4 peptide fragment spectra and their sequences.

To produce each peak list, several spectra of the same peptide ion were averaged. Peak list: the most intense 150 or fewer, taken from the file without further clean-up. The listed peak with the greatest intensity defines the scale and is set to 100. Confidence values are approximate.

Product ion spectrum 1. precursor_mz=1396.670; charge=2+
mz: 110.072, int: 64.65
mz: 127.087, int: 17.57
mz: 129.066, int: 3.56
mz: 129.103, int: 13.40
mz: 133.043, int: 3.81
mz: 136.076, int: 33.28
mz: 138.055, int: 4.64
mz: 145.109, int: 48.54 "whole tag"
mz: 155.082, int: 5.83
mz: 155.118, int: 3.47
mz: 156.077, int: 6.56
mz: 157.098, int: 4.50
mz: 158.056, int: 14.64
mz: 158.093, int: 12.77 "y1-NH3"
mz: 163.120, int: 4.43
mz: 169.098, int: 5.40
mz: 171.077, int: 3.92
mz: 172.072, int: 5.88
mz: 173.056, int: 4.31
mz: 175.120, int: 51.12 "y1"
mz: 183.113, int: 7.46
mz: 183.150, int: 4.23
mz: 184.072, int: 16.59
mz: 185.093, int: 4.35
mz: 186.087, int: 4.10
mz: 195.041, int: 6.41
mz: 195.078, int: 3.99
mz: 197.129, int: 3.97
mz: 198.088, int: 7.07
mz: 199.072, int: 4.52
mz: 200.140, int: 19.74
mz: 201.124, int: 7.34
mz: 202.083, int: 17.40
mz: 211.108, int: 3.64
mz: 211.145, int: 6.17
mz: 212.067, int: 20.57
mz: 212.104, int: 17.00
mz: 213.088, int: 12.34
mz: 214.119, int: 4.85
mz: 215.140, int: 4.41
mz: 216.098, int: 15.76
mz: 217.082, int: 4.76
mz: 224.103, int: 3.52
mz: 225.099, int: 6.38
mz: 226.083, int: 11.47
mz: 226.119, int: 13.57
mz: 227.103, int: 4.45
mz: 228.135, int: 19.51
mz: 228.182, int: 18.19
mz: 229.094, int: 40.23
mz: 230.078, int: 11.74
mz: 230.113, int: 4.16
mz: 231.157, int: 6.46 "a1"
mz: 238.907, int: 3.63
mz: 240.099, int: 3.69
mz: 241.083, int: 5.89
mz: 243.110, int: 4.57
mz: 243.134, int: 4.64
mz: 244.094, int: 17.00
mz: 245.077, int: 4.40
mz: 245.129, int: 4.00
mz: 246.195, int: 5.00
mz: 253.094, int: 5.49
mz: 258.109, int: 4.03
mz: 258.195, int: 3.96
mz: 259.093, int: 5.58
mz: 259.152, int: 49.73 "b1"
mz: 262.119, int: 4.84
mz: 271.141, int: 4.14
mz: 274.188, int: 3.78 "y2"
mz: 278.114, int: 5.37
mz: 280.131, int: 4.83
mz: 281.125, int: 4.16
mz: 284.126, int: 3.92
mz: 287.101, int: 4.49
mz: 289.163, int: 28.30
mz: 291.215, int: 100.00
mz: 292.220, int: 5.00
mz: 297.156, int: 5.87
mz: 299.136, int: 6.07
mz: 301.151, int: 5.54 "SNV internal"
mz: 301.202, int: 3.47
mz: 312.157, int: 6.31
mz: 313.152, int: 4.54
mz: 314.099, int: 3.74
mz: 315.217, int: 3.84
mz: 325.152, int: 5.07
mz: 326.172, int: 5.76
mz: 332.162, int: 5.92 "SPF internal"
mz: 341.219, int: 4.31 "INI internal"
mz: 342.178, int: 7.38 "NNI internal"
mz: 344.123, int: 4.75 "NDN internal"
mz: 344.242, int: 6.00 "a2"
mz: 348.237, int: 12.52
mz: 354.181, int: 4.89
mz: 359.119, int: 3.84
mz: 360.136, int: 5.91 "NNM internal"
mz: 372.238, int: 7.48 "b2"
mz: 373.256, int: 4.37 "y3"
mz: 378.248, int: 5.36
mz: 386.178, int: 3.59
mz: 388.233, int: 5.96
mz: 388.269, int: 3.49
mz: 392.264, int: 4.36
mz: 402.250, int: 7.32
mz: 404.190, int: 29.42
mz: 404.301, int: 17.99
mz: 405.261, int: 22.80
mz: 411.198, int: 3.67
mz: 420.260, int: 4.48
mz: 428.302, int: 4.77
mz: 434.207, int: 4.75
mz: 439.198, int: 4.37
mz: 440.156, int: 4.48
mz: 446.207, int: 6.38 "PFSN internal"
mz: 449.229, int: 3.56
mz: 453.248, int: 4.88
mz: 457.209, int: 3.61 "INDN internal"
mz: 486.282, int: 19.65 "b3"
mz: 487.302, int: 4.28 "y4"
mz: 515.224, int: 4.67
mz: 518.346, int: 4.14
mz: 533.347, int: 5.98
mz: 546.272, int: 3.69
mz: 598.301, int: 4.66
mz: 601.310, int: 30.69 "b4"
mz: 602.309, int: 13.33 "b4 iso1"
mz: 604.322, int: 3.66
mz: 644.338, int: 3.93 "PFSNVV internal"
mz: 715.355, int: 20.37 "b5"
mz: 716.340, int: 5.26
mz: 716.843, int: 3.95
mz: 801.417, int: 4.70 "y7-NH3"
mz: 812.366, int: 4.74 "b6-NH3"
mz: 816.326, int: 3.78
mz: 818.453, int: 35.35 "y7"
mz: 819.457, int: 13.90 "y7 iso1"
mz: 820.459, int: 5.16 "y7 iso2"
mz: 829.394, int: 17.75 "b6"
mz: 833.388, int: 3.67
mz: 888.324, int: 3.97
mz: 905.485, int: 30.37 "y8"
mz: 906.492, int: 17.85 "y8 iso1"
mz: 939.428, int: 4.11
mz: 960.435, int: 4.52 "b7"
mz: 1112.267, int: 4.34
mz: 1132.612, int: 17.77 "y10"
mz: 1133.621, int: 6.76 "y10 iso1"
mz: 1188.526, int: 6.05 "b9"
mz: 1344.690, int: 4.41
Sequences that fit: {"[iTRAQ4plex]-NINDNNMNNMNNINISPFSNVVR": "99%"}

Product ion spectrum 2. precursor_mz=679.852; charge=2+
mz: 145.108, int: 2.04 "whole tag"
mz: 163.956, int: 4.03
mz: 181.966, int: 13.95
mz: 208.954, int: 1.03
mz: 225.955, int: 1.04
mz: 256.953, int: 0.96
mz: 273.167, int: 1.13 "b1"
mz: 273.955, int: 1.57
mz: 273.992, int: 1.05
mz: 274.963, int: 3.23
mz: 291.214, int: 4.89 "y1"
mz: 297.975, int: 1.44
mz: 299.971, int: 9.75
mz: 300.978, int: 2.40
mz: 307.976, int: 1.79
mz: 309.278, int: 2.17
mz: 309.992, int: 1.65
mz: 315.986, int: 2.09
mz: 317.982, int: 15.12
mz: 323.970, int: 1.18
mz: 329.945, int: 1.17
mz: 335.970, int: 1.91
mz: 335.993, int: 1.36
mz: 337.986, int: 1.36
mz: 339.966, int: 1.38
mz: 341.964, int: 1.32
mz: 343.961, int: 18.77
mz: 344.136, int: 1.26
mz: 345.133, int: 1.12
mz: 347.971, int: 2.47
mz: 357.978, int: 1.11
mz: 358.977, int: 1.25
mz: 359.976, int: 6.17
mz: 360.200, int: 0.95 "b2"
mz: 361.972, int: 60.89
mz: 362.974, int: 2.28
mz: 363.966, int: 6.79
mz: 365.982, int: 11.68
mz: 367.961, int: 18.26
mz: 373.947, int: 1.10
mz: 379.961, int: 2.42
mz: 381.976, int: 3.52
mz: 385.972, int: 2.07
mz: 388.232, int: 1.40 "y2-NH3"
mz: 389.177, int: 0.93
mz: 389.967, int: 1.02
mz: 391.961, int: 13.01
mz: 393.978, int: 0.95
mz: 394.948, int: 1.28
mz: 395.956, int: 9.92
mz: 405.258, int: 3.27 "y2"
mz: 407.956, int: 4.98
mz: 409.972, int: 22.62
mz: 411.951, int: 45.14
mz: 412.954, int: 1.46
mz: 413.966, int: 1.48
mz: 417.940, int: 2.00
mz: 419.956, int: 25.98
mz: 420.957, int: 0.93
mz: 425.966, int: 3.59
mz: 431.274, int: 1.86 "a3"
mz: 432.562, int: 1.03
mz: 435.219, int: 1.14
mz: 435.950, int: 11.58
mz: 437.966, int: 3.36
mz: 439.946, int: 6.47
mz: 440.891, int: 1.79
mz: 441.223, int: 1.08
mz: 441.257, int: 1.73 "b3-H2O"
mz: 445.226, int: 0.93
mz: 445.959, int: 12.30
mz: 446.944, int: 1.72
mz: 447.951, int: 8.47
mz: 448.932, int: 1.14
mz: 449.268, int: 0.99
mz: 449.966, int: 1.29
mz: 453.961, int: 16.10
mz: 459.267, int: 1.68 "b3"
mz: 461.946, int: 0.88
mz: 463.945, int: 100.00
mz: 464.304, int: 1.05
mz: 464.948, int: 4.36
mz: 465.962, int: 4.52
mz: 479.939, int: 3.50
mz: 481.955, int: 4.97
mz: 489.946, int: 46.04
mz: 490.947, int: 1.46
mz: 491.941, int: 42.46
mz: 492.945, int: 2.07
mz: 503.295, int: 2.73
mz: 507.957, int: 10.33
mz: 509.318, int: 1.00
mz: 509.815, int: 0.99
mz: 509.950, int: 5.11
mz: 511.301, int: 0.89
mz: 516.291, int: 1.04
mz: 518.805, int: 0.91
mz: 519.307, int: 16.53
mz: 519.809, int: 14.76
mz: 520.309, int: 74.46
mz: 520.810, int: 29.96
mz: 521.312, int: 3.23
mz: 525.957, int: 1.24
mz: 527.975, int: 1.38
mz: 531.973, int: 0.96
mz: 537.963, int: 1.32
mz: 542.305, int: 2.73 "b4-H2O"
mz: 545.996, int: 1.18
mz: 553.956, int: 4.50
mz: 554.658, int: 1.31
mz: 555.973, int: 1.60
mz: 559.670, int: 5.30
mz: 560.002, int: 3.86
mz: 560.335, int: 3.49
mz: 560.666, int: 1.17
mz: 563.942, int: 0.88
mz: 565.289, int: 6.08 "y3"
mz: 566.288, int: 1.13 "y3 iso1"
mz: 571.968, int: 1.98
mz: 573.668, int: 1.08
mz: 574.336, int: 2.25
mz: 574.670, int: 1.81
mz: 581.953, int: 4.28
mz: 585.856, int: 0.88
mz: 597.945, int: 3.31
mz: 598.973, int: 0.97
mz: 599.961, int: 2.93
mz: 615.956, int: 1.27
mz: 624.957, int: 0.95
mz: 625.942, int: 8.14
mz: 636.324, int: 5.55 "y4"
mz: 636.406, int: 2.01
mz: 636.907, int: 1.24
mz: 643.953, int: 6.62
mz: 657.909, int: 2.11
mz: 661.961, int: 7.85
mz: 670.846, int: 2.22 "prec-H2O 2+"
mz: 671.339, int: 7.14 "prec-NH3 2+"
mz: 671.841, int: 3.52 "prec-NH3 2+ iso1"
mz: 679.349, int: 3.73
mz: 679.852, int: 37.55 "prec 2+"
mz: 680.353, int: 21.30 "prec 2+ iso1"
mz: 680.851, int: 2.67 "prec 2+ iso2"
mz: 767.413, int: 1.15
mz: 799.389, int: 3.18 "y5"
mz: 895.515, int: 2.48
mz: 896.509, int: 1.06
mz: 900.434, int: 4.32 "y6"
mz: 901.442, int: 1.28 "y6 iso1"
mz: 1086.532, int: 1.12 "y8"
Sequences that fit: {"[iTRAQ4plex]-QSVTYAC[Carbamidomethyl]NK[iTRAQ4plex]": "90%"}

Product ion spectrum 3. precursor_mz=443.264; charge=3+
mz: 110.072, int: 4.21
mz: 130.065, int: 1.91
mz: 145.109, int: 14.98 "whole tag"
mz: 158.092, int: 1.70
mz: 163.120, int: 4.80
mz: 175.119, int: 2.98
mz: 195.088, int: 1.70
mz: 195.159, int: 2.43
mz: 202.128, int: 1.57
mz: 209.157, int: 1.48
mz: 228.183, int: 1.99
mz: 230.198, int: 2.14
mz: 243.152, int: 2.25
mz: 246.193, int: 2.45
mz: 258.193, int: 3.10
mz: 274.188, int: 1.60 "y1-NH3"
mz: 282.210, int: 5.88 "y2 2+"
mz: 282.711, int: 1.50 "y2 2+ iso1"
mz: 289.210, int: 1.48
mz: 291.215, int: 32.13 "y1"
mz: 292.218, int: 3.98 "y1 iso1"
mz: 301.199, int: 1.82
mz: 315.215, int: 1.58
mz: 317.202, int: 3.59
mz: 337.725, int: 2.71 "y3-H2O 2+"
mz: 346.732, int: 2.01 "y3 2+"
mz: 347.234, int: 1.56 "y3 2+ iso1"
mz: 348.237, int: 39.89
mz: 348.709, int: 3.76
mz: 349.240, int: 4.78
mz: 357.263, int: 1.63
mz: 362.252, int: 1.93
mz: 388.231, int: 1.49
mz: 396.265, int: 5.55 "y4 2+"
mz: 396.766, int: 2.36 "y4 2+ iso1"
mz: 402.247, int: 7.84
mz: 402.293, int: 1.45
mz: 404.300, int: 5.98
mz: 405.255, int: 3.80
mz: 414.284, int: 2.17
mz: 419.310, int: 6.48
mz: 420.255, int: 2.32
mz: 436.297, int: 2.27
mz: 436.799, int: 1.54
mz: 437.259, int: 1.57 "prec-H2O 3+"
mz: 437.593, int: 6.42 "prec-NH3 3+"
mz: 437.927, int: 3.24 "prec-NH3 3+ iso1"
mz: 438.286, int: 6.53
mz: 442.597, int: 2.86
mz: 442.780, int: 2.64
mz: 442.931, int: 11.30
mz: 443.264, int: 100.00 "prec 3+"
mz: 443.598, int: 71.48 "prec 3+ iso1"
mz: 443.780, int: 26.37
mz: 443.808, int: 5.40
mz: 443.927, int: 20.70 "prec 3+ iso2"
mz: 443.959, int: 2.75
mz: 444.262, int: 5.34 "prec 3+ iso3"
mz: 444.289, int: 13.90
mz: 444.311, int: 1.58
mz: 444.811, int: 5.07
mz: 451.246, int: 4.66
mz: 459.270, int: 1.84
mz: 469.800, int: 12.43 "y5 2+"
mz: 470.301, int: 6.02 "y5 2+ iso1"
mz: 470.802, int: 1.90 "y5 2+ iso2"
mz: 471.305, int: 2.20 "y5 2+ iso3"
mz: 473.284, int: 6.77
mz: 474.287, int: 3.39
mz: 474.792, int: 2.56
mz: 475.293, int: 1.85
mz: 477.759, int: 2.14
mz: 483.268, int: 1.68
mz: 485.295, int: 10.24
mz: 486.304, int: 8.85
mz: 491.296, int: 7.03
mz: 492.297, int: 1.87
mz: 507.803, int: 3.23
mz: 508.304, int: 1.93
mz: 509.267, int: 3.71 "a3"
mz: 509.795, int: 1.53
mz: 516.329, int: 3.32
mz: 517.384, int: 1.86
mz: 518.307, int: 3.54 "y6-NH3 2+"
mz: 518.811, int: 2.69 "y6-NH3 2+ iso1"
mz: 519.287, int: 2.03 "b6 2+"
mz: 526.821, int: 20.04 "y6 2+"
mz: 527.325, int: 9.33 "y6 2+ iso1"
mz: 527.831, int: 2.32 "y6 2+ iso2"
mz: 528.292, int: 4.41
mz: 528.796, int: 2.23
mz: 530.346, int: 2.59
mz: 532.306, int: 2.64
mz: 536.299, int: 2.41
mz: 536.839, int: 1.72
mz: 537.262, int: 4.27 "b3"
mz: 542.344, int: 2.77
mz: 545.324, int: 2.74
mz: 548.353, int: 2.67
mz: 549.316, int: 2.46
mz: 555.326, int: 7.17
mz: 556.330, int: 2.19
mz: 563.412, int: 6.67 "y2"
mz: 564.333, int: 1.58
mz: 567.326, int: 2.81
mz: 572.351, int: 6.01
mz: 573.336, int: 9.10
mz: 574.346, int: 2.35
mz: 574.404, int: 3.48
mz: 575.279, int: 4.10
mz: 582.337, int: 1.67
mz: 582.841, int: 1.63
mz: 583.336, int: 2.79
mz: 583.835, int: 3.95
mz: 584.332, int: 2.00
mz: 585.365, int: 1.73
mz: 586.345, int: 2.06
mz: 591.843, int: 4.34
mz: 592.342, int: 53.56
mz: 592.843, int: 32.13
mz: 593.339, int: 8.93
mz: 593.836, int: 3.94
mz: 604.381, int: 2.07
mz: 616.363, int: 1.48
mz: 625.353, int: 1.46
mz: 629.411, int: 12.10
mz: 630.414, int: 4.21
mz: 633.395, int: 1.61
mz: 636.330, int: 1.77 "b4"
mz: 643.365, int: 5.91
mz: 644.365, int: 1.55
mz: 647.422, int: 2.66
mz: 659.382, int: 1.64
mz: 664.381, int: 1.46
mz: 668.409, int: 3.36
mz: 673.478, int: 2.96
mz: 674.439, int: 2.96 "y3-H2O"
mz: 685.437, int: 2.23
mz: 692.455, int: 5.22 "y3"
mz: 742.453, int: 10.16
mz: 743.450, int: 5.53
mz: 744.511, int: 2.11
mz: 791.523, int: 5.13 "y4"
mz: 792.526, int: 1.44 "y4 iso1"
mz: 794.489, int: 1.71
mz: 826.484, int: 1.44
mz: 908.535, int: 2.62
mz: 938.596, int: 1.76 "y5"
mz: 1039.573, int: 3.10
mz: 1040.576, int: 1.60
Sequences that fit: {"[iTRAQ4plex]-MNFVEK[iTRAQ4plex]K[iTRAQ4plex]": "99%"}

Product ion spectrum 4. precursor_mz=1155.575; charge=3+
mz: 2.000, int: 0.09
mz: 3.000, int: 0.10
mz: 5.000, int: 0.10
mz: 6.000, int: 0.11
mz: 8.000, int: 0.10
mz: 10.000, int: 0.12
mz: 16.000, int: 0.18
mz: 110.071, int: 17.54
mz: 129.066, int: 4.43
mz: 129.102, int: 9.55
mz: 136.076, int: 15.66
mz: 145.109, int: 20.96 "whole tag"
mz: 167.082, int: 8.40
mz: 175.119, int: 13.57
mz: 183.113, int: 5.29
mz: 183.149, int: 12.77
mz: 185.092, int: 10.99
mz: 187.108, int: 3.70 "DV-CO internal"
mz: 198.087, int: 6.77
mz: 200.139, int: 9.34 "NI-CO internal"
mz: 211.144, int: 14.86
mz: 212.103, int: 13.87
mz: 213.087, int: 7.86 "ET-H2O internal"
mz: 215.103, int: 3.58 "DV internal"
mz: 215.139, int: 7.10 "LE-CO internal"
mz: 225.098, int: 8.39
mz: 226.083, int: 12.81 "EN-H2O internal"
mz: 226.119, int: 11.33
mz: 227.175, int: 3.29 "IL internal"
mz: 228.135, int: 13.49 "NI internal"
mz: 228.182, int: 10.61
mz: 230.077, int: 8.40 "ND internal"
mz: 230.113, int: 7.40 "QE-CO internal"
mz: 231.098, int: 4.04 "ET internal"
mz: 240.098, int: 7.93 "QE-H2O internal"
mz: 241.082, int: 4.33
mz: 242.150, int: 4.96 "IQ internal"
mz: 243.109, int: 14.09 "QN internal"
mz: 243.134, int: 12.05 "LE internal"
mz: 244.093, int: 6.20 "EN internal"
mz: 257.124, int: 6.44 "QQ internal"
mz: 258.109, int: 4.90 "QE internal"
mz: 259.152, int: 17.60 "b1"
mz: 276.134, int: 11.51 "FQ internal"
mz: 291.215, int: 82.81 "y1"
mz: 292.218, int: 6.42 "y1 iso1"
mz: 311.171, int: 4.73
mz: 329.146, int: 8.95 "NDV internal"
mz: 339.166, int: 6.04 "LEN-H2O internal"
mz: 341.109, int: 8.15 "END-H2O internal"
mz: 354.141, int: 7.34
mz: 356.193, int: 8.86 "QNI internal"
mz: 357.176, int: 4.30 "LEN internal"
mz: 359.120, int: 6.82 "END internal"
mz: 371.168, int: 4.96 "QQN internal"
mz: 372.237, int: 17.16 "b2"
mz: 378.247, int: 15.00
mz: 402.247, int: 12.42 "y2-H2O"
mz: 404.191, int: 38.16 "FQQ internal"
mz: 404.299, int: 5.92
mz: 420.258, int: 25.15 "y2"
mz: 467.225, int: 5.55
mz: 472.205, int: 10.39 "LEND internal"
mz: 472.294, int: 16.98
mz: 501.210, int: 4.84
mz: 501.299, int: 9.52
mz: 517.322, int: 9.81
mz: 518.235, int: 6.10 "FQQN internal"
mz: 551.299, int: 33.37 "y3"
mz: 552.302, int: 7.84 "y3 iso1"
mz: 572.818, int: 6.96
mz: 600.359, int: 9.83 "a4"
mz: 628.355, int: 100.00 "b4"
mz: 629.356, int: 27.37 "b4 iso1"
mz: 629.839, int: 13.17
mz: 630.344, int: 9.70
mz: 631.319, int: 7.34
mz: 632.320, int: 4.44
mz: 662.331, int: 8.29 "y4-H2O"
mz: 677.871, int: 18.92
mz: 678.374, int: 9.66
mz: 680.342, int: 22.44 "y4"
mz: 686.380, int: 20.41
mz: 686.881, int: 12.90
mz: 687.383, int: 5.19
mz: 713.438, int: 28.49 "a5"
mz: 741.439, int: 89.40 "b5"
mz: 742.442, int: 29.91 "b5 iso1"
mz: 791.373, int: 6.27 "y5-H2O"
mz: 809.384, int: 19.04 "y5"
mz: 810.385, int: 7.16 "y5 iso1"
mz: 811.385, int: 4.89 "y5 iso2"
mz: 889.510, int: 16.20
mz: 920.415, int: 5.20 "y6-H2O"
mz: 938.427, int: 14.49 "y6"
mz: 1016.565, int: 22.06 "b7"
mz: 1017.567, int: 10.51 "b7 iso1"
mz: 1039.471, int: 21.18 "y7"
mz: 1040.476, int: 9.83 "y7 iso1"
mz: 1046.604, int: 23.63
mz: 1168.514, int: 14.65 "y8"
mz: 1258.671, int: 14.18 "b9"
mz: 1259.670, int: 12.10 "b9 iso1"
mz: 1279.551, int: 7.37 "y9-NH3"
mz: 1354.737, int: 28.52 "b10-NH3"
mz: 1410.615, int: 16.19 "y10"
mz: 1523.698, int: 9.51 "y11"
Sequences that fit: {"[iTRAQ4plex]-NIQQIFQQNILENDVLNQETEEEMEK[iTRAQ4plex]": "99%"}

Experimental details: The sample is from Plasmodium falciparum. Ion dissociation was performed by HCD.